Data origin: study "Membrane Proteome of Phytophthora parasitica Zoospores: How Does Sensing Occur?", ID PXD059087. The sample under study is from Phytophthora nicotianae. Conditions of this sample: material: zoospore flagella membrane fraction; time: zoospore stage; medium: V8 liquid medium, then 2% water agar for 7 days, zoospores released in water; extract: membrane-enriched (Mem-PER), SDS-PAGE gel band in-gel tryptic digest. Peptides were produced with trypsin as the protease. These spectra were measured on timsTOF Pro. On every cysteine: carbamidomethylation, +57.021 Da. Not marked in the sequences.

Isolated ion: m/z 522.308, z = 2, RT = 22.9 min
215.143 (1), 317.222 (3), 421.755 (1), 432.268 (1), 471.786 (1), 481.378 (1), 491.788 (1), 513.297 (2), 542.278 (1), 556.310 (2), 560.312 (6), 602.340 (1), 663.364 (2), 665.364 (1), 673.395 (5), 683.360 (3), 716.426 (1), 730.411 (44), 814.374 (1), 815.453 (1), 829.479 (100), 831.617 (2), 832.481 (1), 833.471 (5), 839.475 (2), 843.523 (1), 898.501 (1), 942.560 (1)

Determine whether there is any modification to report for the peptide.
Modifications to report: none.

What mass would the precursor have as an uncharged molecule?
First m/z − 1.00728, then × 2: 1042.601 Da.

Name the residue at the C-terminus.
K (lysine).

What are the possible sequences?
* TIVGIQDGLK: 99%

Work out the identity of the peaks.
215.14 is b2; 317.22 is y3; 471.79 is y9++; 513.30 is precursor-H2O++; 560.31 is y5; 673.40 is y6; 730.41 is y7; 829.48 is y8; 942.56 is y9

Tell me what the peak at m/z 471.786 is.
That's y9++ at m/z 471.786, in other words the last 9 residues (IVGIQDGLK), charge 2+.